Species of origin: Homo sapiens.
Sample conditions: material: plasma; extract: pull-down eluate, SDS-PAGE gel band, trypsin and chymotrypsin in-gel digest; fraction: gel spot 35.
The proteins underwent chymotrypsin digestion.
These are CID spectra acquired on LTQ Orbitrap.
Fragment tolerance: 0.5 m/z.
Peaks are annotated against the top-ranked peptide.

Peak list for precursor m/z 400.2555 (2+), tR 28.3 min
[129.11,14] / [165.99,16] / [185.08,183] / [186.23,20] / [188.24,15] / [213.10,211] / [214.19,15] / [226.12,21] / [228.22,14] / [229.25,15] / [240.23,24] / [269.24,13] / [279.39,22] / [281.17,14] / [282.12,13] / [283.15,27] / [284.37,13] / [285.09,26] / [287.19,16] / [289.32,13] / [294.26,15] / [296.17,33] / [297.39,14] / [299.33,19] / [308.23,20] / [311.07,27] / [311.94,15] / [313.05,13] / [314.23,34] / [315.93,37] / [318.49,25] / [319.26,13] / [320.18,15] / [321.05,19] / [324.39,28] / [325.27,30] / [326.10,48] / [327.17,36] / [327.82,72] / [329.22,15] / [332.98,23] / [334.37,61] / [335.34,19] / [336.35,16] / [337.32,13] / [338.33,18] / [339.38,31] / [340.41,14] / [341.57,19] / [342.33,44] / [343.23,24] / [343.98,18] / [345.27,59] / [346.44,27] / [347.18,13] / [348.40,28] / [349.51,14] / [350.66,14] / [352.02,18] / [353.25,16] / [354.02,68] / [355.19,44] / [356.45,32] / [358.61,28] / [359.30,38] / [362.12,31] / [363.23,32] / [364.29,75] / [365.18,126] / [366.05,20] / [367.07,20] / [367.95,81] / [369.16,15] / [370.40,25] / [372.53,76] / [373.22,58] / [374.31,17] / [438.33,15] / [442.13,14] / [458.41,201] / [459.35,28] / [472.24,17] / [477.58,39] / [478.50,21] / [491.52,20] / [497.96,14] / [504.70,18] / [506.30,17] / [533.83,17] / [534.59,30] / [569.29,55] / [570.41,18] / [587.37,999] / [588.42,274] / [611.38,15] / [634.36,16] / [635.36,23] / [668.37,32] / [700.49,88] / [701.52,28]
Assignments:
ion	m/z
a2	185.08
b2	213.10
a3	314.23
b3	342.33
y3	345.27
y4	458.41
y4 M+1	459.35
y5	587.37
y5 M+1	588.42
b6	668.37
y6	700.49
y6 M+1	701.52
Top candidate: VLELRGL - confident
PTMs: none | Theoretical neutral mass: 798.4963 Da | Precursor error: +0.1 ppm | Share of listed intensity explained: 48% | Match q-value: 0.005 | From protein: Thrombospondin-1 (THBS1, P07996) | Organism: Homo sapiens | Neutral mass: 798.496 Da | Specificity: one end was not made by the enzyme